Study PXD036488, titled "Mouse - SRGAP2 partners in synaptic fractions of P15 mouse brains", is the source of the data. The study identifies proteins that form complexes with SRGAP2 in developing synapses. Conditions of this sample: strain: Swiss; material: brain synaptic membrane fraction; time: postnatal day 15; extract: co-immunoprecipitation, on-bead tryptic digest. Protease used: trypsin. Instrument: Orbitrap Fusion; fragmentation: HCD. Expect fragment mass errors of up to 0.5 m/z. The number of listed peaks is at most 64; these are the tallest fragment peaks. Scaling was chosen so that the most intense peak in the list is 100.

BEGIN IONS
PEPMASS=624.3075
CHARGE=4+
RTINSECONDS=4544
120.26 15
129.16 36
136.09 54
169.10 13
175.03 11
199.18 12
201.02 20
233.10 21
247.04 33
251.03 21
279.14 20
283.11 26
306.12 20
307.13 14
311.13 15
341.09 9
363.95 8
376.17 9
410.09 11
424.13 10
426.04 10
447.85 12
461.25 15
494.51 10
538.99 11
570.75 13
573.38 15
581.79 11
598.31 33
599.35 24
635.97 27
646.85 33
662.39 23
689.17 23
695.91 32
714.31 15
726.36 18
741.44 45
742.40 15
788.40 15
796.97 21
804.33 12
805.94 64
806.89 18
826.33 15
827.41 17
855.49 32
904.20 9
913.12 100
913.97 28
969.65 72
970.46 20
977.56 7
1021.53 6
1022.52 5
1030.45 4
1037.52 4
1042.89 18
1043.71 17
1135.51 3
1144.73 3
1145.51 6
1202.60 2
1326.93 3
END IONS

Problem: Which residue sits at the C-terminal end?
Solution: R, arginine.

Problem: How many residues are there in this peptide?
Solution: A total of 21 residues.

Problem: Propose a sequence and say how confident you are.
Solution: MDYFLDVESAHRLLDVESAQR (confident, 99%)

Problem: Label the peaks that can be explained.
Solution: 913.12 -> y16²⁺, 969.65 -> y17²⁺, 805.94 -> y14²⁺, 136.09 -> immonium Y, 741.44 -> y13²⁺, 247.04 -> b2, 646.85 -> y17³⁺, 855.49 -> y15²⁺, 695.91 -> y18³⁺, 635.97 -> b16³⁺, 662.39 -> y11²⁺, 689.17 -> y6 or y12-H2O²⁺, 796.97 -> y14-H2O²⁺, 1042.89 -> y18²⁺, 120.26 -> immonium F, 461.25 -> y4, 570.75 -> y15³⁺, 804.33 -> y7, 410.09 -> b3, 175.03 -> y1, 1030.45 -> y9

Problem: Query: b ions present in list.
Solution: b2, b3 and b16.

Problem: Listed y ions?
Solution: y1, y4, y7, y9, y11, y13, y14, y15, y16, y17 and y18.

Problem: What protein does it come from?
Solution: Phosphatase and actin regulator 1 (Phactr1, Q2M3X8), residues 6 to 26.